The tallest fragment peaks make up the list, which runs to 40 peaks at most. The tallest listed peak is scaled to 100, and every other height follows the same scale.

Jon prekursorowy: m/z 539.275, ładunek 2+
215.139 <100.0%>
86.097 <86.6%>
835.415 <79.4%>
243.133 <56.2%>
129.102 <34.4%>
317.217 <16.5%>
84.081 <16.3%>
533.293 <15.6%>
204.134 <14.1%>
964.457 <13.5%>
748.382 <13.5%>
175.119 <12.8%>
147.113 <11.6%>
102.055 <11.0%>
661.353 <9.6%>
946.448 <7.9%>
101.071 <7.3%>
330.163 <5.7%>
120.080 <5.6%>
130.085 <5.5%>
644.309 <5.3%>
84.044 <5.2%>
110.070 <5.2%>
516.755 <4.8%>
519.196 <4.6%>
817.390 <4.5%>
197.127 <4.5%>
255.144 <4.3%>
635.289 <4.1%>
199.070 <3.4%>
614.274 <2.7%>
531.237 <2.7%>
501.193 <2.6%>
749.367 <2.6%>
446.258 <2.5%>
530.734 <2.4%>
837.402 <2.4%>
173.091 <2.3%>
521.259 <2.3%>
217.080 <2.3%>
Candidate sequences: {"LESSQSELGK": "99%"}
Modified residues: none
Calculated mass: 1076.5350 Da
Intensity explained: 88%
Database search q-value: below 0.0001
Source protein: Trichohyalin (100123358, A0A7M7IVG6)
Identified fragments: 147.113: y(1), 204.134: y(2), 317.217: y(3), 446.258: y(4), 533.293: y(5), 661.353: y(6), 748.382: y(7), 835.415: y(8), 964.457: y(9), 243.133: b(2), 330.163: b(3), 129.102: y(1)-H2O, 130.085: y(1)-NH3, 946.448: y(9)-H2O, 614.274: b(6)-H2O, 215.139: a(2), 199.070: internal ES-H2O, 217.080: internal ES, 84.044: E-H2O immonium, 84.081: K-NH3 immonium, 86.097: L/I immonium, 101.071: Q immonium, 102.055: E immonium

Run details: The sample was taken from Nasonia vitripennis. Protein cleavage by trypsin. For these measurements the instrument was Q Exactive HF.